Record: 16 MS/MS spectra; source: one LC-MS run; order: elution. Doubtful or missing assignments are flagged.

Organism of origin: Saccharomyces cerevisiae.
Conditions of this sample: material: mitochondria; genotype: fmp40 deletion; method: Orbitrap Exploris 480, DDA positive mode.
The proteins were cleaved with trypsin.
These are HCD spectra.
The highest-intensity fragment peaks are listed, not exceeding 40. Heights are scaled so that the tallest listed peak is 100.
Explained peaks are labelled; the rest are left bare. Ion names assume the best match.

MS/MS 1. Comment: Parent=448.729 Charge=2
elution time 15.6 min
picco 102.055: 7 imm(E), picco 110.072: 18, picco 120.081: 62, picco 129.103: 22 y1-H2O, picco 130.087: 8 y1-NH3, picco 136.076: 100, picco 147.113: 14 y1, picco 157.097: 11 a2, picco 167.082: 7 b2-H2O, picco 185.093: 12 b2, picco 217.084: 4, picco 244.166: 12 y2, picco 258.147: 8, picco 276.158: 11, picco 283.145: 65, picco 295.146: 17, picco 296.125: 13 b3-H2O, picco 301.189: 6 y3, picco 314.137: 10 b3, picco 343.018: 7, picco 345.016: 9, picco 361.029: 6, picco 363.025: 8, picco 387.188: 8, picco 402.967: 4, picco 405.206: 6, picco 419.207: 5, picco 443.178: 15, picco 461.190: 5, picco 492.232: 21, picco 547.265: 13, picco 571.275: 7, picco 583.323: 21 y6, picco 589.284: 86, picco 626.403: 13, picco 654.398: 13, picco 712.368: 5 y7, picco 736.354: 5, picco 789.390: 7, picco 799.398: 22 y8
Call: PSEPNAGPK
Match probability: 99%

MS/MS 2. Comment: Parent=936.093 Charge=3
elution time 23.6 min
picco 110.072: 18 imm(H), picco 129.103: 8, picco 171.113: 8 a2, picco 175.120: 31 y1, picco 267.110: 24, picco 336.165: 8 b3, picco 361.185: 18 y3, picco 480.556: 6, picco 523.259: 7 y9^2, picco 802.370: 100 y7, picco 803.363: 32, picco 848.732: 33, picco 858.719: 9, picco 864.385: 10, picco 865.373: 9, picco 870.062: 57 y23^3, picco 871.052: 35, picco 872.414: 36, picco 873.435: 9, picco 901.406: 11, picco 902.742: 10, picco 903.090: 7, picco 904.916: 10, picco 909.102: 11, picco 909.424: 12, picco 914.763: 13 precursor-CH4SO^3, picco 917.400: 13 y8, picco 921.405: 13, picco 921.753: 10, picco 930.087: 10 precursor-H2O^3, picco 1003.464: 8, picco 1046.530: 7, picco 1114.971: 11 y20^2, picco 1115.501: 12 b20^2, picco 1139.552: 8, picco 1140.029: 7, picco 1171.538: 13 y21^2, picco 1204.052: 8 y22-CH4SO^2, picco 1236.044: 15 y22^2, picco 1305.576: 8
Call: TPHEIQEANSVDM(+15.99)SALKDPQTDADR with a sodium ion in place of a proton (+21.982 Da); the site is not settled
Match probability: 40%

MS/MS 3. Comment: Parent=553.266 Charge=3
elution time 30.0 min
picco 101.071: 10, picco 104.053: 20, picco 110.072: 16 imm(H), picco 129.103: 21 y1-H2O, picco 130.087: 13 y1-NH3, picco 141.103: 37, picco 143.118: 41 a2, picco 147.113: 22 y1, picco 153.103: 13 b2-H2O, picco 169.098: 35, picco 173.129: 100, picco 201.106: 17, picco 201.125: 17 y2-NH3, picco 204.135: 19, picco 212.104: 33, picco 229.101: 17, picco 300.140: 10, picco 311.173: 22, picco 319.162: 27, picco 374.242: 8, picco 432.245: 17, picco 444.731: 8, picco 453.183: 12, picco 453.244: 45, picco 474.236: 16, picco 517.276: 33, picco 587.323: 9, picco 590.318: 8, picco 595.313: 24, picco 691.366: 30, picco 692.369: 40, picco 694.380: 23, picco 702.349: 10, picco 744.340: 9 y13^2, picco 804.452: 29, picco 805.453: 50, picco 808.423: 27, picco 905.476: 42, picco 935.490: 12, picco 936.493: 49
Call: GITISTAHVEYETAK and a calcium ion in place of two protons (+37.947 Da), position not fixed by the fragments
Match probability: 40%

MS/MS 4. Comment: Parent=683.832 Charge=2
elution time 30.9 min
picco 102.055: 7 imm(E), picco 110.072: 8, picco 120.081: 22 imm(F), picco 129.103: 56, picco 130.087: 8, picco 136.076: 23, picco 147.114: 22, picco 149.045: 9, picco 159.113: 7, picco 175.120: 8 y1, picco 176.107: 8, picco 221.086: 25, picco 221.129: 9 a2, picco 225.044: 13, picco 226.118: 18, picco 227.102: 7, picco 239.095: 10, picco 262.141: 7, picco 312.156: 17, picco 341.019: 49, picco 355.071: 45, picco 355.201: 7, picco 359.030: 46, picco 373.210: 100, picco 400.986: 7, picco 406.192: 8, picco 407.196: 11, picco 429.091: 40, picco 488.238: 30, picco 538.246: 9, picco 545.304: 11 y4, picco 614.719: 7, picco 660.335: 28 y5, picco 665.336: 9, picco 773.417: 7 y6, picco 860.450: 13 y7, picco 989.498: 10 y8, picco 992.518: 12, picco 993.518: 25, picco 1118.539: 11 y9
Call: FTEESIN(+0.98)EQIR
Match probability: 95%

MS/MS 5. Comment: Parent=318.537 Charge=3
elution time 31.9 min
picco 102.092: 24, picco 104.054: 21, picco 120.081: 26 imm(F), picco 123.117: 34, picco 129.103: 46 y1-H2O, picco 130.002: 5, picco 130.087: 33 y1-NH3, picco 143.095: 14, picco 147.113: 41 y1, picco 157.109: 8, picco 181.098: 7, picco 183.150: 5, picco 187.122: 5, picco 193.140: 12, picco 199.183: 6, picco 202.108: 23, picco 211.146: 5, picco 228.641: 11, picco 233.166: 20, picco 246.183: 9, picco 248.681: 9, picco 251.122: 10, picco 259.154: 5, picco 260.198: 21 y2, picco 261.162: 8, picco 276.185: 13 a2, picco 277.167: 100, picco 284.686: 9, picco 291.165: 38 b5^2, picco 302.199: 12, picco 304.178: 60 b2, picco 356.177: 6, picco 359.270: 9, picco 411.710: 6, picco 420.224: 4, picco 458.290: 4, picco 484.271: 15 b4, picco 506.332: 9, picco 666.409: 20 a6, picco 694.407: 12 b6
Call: RFPT(-18.01)PILK
Match probability: 85%

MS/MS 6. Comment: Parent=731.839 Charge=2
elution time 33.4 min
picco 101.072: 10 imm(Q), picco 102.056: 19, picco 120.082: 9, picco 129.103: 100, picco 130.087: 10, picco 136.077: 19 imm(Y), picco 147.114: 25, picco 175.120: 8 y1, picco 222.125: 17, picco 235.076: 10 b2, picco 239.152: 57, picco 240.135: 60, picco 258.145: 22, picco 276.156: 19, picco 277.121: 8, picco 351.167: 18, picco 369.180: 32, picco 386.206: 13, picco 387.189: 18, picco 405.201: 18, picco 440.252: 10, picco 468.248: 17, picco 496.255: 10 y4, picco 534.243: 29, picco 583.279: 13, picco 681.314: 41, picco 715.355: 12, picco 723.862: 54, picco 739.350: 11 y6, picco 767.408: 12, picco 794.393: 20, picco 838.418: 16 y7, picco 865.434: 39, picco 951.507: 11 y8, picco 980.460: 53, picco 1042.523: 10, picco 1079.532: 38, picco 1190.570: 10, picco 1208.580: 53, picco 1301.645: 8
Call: M(+15.99)SNYLVQN(+0.98)YGTR
Match probability: 70%
Also possible: M(+15.99)SNYLVQ(+0.98)NYGTR (5%)

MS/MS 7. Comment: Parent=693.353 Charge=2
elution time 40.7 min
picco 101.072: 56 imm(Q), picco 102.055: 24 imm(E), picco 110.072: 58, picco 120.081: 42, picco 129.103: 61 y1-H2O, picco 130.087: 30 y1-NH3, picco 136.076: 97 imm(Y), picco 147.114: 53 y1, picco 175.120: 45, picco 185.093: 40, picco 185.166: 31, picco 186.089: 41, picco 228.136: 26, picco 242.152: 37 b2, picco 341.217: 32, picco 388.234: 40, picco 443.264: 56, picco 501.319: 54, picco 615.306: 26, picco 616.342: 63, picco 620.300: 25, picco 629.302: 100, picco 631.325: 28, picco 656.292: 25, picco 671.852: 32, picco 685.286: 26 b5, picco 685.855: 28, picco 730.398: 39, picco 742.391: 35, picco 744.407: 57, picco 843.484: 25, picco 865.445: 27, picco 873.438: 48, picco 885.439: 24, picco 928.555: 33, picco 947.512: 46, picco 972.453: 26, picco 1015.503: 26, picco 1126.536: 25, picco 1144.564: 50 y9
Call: IQEYELVNVEK plus a sodium ion in place of a proton (+21.982 Da), site not determined
Match probability: 40%

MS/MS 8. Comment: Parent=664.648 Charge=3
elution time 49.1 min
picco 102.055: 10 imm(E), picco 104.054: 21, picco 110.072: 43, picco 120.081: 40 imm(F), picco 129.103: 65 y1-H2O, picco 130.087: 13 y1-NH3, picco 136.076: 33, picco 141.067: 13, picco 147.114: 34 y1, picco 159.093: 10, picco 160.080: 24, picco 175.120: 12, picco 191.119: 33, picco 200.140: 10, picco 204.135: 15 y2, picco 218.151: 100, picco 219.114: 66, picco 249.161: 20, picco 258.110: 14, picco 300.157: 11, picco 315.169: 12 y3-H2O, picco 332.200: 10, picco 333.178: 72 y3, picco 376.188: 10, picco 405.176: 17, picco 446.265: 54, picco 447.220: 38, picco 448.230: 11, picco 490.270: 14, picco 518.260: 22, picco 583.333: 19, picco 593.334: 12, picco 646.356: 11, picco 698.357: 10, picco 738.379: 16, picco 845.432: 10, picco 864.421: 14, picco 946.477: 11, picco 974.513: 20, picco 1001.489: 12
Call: ADQLAN(-17.03)DTENSIKEFEGK
Match probability: 10%
Also possible: ADQLAN(-17.03)DTENSLKEFEGK (10%); ADQLANDTEN(-17.03)SIKEFEGK (10%)

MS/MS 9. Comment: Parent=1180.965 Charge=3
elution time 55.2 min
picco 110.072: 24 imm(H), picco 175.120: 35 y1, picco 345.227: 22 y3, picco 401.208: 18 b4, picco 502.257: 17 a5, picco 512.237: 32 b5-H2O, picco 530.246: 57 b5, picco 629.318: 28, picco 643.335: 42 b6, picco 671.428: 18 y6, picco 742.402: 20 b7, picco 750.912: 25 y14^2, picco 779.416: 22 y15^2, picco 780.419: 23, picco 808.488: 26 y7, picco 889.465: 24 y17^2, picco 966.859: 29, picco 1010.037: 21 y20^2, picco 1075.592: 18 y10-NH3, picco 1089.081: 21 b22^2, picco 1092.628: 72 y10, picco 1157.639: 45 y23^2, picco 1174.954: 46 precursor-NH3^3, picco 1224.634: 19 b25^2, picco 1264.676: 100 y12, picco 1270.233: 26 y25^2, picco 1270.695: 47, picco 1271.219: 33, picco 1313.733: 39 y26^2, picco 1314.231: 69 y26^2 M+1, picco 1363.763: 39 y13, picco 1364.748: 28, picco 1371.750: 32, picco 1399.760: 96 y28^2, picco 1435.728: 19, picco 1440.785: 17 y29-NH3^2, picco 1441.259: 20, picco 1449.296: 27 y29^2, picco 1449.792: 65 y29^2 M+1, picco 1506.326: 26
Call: LSEAELVGDSPKPVVGAIGYGHVGDGNLHLNVAVR selected as M+1
Match probability: 99%

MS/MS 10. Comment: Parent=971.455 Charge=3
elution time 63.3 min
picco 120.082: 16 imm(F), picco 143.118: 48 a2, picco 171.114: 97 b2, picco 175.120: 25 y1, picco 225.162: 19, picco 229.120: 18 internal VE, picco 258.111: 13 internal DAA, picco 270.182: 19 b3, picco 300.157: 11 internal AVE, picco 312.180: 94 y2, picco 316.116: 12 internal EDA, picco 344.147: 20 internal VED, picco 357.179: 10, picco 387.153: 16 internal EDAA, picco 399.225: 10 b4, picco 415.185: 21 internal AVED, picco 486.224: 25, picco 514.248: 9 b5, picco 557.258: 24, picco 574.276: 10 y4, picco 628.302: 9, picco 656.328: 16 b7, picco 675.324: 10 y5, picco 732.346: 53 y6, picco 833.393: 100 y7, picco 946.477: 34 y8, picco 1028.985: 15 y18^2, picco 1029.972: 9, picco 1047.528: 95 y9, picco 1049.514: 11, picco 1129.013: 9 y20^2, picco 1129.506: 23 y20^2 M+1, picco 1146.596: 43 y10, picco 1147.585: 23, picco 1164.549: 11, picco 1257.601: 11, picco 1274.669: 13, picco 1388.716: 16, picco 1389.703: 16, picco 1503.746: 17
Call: VAVEDAAAEN(+0.98)GFSFDNQVTITGTFDHR
Match probability: 95%

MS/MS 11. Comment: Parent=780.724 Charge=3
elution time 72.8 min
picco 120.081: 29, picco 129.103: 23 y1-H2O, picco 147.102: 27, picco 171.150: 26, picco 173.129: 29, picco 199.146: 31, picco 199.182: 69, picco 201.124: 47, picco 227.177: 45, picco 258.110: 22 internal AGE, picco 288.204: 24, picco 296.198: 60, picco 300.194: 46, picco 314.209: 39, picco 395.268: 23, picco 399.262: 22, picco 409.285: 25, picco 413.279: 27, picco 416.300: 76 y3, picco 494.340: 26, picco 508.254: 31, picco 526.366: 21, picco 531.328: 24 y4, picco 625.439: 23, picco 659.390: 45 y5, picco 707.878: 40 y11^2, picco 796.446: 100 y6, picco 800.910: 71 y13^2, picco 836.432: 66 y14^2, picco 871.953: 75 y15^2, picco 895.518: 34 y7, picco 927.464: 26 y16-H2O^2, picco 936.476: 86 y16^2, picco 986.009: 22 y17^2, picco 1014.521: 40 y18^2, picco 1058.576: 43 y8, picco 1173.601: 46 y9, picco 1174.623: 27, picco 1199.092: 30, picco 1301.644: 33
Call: GGPTGVEAAGELQDYVHQDLRK
Match probability: 99%

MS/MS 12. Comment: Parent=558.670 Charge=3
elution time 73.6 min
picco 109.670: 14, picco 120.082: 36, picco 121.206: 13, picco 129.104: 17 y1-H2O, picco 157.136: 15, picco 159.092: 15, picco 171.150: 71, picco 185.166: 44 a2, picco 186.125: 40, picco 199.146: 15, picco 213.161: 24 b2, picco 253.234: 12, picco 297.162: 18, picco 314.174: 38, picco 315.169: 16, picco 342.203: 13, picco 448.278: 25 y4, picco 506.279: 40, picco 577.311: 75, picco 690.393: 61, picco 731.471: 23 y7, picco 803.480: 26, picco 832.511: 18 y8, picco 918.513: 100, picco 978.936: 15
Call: VLSNLAATATGLITTVK selected as M+1
Match probability: 90%

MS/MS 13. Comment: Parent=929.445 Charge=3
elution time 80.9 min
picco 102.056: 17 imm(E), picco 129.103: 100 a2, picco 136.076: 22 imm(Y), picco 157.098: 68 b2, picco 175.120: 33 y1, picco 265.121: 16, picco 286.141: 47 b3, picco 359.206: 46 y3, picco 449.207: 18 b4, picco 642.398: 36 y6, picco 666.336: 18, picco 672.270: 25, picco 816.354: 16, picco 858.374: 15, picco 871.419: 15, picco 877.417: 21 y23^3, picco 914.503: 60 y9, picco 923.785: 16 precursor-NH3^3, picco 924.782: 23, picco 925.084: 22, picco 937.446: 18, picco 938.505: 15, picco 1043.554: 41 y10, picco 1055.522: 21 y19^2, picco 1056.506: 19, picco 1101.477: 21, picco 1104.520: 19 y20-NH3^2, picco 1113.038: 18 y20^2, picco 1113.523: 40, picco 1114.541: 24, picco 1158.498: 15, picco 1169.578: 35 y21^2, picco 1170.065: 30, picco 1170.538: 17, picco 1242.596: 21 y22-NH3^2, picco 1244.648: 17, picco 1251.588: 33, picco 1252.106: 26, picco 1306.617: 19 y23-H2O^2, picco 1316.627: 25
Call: GVEYLDLEEEQLSSLEGSQGLIPSR with a calcium ion in place of two protons (+37.947 Da); the site is not settled
Match probability: 40%

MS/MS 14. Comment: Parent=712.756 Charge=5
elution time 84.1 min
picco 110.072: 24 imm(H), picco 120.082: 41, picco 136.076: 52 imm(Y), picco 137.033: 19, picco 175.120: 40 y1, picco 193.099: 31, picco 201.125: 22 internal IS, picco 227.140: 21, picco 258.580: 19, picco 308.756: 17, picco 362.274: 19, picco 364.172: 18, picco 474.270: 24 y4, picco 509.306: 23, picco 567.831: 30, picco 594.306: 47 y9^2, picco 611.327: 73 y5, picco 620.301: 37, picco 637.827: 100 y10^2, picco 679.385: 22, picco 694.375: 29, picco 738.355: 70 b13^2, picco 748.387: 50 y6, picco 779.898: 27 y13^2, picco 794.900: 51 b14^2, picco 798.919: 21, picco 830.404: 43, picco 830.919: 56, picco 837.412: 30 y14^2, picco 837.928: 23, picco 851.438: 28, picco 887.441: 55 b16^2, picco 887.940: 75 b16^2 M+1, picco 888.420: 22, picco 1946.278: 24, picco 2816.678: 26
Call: N(+0.98)GTHTLM(+15.99)ELNHPIIANLDGNISYYIHHALDR
Match probability: 65%
Also possible: NGTHTLM(+15.99)ELN(+0.98)HPIIANLDGNISYYIHHALDR (10%)

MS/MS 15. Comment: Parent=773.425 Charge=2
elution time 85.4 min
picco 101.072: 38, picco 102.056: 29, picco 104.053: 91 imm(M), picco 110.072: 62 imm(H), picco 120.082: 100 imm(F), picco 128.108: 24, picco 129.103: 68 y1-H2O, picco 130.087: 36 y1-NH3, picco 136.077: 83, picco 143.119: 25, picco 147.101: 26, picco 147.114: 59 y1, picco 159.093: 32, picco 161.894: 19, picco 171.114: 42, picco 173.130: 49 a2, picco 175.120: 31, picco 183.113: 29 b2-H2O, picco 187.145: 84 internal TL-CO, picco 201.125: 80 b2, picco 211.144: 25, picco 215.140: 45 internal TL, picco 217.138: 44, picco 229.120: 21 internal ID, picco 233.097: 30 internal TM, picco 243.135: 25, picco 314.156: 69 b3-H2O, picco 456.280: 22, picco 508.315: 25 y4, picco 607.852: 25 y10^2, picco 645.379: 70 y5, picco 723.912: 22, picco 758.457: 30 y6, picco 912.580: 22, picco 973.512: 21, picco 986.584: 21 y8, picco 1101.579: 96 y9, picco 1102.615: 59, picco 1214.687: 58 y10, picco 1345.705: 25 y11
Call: VTMIDDLIHFTLK
Match probability: 99%

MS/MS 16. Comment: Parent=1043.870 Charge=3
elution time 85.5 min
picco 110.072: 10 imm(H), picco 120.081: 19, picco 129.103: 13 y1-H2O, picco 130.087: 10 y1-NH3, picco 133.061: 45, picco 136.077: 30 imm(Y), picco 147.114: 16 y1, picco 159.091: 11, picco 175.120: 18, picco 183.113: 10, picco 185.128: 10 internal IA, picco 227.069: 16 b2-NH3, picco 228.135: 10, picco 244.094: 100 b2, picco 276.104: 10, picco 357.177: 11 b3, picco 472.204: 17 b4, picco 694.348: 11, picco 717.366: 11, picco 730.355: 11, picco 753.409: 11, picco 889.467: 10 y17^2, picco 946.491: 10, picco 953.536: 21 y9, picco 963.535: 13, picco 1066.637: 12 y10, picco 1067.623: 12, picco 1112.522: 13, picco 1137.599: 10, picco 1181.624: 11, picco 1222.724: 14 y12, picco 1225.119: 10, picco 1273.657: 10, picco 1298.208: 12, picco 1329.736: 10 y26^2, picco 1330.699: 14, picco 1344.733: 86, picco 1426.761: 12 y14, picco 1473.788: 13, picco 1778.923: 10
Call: DQLDPSIAQSIALSTYGM(+15.99)GVLSLHEGVLAK
Match probability: 90%